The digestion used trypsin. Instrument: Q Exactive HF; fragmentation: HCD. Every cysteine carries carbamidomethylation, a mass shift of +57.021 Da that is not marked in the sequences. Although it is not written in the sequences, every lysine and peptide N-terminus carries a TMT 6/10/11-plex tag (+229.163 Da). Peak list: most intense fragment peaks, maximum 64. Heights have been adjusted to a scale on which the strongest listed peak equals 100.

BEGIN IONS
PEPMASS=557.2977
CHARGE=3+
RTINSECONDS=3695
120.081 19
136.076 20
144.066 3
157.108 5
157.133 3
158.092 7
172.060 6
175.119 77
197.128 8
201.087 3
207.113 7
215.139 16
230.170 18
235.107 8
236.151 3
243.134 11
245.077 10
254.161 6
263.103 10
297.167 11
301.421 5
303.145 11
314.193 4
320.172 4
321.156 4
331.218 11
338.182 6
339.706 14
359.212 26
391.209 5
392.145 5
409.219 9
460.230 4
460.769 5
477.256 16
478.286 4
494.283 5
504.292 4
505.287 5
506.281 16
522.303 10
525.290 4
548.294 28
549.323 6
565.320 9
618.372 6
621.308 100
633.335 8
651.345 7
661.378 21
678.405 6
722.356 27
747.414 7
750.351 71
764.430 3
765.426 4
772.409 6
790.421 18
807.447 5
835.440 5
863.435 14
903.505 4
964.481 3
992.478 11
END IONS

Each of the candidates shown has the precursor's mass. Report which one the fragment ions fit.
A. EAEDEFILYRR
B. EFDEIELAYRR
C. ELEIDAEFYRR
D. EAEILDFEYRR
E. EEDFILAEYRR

Candidate B, EFDEIELAYRR. Matched b and y fragment ions: 4 for A, 15 for B, 4 for C, 4 for D and 8 for E.

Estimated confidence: near certain
Peaks accounted for:
immonium F: 120.081
immonium Y: 136.076
y1-H2O: 157.108
y1-NH3: 158.092
y1: 175.119
int AY-CO: 207.113
int EI-CO: 215.139
cleaved tag: 230.170
int AY: 235.107
int EI: 243.134
int DE: 245.077
int FD: 263.103
y2-NH3: 314.193
int YR: 320.172
y2: 331.218
y5++: 339.706
b1: 359.212
int AYR: 391.209
int FDE: 392.145
y7++: 460.769
y3-NH3: 477.256
a2: 478.286
y3: 494.283
int LAYR: 504.292
b2: 506.281
y8++: 525.290
y4-NH3: 548.294
y4: 565.320
b3: 621.308
y5-NH3: 661.378
y5: 678.405
a4: 722.356
b4: 750.351
y6-NH3: 790.421
y6: 807.447
precursor++: 835.440
b5: 863.435
y7-NH3: 903.505
a6: 964.481
b6: 992.478